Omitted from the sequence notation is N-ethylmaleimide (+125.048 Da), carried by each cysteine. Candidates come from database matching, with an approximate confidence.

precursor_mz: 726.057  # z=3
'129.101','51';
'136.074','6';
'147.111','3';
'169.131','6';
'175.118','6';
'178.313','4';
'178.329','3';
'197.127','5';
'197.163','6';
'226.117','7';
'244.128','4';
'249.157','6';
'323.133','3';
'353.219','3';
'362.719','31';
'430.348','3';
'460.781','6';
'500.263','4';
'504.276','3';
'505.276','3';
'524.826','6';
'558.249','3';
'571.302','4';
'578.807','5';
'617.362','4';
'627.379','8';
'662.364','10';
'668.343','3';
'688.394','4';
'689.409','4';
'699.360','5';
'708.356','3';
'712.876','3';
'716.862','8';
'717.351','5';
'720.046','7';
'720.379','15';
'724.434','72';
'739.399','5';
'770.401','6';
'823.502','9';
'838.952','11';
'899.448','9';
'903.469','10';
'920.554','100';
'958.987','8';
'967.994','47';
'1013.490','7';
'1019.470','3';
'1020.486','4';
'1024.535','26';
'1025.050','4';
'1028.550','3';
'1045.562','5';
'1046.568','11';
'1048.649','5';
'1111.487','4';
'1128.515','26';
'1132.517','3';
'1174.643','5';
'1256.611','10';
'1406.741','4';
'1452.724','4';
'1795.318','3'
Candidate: KIEEAQAENDKPVPPEIIR
Probability: 0.99
Molecular formula: C95H158N26O32
Calculated mass: 2175.1535 Da
Cleavages seen: 15 of 18
Precursor neutral mass: 2175.149 Da
Assignments: 920.554 -> y8, 724.434 -> y6, 967.994 -> y17++, 362.719 -> y6++, 1128.515 -> b10, 1024.535 -> y18++, 720.379 -> p-NH3+++, 838.952 -> y15++, 903.469 -> y16++, 1256.611 -> b11, 899.448 -> b8, 823.502 -> y7, 958.987 -> y17-H2O++, 627.379 -> y5, 1013.490 -> b9, 720.046 -> p-H2O+++, 770.401 -> b7, 524.826 -> y9++, 460.781 -> y8++, 175.118 -> y1, 197.127 -> internal PV, 1048.649 -> y9, 699.360 -> b6, 739.399 -> y13++, 1406.741 -> y12, 244.128 -> internal DK, 1111.487 -> b10-NH3, 500.263 -> b4, 571.302 -> b5, 1452.724 -> b13, 353.219 -> b3-H2O

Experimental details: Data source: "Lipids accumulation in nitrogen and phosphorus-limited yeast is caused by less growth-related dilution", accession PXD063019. The study covers Yarrowia lipolytica and Rhodotorula toruloides. Experimental condition: strain: IFO0880; material: cells; method: label-free data-dependent acquisition, Orbitrap Fusion Lumos. The digestion used trypsin. Acquired with HCD fragmentation.